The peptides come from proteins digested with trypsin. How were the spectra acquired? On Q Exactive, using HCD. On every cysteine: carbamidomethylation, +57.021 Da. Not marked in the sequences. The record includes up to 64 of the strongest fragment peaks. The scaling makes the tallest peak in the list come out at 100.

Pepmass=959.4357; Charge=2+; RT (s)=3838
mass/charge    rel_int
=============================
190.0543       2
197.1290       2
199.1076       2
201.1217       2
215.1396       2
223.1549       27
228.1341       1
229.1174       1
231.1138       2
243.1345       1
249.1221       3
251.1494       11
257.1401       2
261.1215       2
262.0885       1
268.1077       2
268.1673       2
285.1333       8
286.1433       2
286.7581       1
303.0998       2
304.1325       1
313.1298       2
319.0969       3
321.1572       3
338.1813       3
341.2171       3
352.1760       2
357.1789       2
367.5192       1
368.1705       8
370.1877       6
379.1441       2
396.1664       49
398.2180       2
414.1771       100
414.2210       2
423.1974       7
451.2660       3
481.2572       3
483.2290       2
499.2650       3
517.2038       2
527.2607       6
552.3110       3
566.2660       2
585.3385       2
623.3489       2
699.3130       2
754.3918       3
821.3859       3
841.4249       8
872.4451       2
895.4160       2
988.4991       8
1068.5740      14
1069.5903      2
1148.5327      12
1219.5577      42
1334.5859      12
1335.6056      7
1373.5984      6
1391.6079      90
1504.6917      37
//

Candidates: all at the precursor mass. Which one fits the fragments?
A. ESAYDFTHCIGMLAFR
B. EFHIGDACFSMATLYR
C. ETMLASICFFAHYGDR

Answer B: EFHIGDACFSMATLYR.

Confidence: 99%
Identified fragments:
internal TL-H2O 197.1290
internal TL 215.1396
internal HI-CO 223.1549
a2 249.1221
internal HI 251.1494
internal FH-CO 257.1401
internal FH 285.1333
internal MAT 304.1325
y2-NH3 321.1572
y2 338.1813
internal IGDA 357.1789
internal ACF 379.1441
b3-H2O 396.1664
internal FHI 398.2180
b3 414.1771
internal HIGD 423.1974
y3 451.2660
a4 499.2650
b4 527.2607
y4 552.3110
b5-H2O 566.2660
y5 623.3489
b6 699.3130
y6 754.3918
y14 2+ 821.3859
y7 841.4249
y8 988.4991
y9 1148.5327
y10 1219.5577
y11 1334.5859
y12-H2O 1373.5984
y12 1391.6079
y13 1504.6917